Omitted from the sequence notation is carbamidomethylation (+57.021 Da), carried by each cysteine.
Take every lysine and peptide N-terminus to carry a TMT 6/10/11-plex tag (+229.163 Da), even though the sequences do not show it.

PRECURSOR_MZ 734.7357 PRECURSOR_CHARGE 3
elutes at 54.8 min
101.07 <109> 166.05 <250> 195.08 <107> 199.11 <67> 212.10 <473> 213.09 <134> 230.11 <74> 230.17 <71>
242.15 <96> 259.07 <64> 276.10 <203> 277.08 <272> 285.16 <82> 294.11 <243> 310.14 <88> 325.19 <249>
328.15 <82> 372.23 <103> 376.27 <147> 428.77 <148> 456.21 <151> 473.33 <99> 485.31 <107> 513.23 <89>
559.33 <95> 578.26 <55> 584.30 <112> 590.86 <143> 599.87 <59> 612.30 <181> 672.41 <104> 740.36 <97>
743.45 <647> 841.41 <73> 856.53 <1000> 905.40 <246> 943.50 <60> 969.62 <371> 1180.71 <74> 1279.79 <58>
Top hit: LTDLALIQTVPTEQGVQM[Oxidation] - 0.99
Mods: oxidation on M18
Elemental formula: C93[13C]4H165N22[15N]O32S
Precursor mass error: +1.7 ppm
Share of listed intensity explained: 69%
Cleavages seen: 9 of 17
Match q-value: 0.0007
Organism: Oceanidesulfovibrio marinus
Precursor neutral mass: 2201.185 Da
Specificity: one end was not made by the enzyme
Identified fragments: 101.07 imm Q; 166.05 y1; 199.11 internal-PT; 230.11 y2-CH4SO; 230.17 intact tag; 242.15 internal-IQ; 276.10 y2-H2O; 277.08 y2-NH3; 285.16 internal-QGV; 294.11 y2; 310.14 internal-PTE-H2O; 328.15 internal-PTE; 456.21 internal-PTEQ; 513.23 internal-PTEQG; 559.33 b3; 578.26 y5; 612.30 internal-PTEQGV; 672.41 b4; 743.45 b5; 841.41 y8-CH4SO; 856.53 b6; 905.40 y8; 969.62 b7; 1180.71 b9-H2O; 1279.79 b10-H2O

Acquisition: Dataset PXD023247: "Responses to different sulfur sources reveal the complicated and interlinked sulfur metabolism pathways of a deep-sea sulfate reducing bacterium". Biological source: Oceanidesulfovibrio marinus. Experimental condition: run type: fraction series; strain: CS1; material: cells. Protease used: trypsin. The mass spectrometer used was Q Exactive Plus, with HCD as the fragmentation method.